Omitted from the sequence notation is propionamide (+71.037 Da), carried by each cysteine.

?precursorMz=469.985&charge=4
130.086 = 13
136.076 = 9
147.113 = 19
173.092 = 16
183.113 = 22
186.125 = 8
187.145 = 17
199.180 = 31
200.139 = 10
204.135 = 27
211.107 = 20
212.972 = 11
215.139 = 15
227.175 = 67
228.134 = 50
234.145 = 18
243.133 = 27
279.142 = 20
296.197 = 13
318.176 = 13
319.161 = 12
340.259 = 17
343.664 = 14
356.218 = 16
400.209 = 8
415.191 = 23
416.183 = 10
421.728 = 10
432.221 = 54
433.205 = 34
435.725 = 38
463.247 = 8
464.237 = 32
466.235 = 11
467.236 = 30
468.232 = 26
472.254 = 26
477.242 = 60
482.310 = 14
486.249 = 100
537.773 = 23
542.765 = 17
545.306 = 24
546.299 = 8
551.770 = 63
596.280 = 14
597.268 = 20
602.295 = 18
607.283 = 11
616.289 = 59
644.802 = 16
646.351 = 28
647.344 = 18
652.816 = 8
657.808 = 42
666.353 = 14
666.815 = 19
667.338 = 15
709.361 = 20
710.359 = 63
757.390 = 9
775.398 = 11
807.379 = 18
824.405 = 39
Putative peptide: ERRDEIATMETINNGK 99%
Modified residues: none | Calculated mass: 1875.9109 Da | Explained intensity: 53% | Bonds covered: 12 of 15 | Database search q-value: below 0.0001 | Protein: 4-trimethylaminobutyraldehyde dehydrogenase (ALDH9A1, Q2KJH9) | Protein positions: 86-101 | Measured neutral mass: 1875.911 Da
Explained peaks: y1 147.11, y2 204.14, y3 318.18, y4 432.22, y5 545.31, y6 646.35, y7 775.40, b4 2+ 279.14, b5 2+ 343.66, b6 2+ 400.21, b7 2+ 435.73, b8 2+ 486.25, b9 2+ 551.77, b10 2+ 616.29, b11 2+ 666.82, y1-NH3 130.09, y2-H2O 186.13, y4-NH3 415.19, y7-H2O 757.39, b8-H2O 2+ 477.24, b9-H2O 2+ 542.77, b10-H2O 2+ 607.28, b11-H2O 2+ 657.81, internal AT 173.09, internal TI-CO 187.15, internal IN-CO 200.14, internal TI 215.14, internal IN 228.13, internal EI 243.13

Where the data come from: Species sampled: Bos taurus. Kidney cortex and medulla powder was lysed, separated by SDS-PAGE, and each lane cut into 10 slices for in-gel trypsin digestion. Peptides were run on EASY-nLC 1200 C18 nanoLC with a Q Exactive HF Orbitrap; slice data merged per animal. Conditions of this sample: strain: German Holstein; material: kidney cortex and medulla; medium: total mixed ration, 15% crude protein. Proteolysis was carried out with trypsin. Instrument: Q Exactive HF.